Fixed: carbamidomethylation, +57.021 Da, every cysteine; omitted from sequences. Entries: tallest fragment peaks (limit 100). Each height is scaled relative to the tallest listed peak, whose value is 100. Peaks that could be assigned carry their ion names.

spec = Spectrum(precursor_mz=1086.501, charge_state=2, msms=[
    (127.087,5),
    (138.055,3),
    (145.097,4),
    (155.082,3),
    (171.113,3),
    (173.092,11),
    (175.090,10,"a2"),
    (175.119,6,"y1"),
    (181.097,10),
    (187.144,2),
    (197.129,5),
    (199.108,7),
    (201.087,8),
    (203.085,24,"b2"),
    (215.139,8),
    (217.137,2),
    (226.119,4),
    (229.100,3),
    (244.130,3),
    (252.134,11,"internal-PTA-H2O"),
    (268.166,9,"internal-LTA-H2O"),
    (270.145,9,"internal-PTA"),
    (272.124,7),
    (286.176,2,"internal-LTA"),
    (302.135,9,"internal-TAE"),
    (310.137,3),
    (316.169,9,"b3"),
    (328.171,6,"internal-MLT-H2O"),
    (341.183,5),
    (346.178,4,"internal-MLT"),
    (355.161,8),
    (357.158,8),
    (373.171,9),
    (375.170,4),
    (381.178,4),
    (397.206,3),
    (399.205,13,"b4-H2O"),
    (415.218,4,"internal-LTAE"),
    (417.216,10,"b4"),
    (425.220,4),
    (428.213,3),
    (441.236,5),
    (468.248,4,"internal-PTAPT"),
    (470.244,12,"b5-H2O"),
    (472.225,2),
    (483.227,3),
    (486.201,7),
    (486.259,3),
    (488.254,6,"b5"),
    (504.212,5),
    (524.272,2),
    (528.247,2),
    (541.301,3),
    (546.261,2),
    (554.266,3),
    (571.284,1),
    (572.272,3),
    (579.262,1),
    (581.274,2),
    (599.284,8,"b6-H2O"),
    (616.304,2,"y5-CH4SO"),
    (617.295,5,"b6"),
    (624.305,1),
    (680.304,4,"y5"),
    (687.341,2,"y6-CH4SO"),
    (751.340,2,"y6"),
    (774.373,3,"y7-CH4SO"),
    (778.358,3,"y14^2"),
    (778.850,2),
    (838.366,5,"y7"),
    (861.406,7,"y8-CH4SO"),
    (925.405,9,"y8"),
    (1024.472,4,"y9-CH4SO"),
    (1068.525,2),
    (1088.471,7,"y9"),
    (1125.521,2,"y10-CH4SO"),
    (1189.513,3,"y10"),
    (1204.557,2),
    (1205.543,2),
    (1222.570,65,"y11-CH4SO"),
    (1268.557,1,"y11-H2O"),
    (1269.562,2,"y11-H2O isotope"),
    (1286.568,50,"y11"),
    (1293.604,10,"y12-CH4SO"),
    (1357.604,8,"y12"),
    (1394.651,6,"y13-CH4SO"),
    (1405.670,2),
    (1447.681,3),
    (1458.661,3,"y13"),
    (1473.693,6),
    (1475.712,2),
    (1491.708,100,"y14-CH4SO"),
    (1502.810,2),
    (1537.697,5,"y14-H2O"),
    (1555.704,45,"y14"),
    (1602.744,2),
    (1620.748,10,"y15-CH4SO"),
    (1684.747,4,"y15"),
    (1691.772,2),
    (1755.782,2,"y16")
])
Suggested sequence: AMLTAEPTAPTYSSATQM[Oxidation]ER, probability 0.99
Mods: oxidation on M18 | Matched intensity: 71% | Backbone bonds with an ion: 15 of 19 | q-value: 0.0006 | Protein match: Transcription elongation regulator 1 (LOC118278570, A0A9R0E6I0) | Protein positions: 1154-1173 | Organism: Spodoptera frugiperda | Observed mass: 2170.987 Da | Residues whose order the peaks leave open: A1-M2, T16-E19

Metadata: The study covers Spodoptera frugiperda and Trichoplusia ni. Recorded for this sample: strain: Sf21; material: cells; extract: tryptic peptides, high pH reversed-phase prefractionated; method: MaxQuant Andromeda peak list, HCD FTMS. Proteins were digested with trypsin. Fragment m/z values are singly charged equivalents where a charge could be assigned, and as recorded otherwise.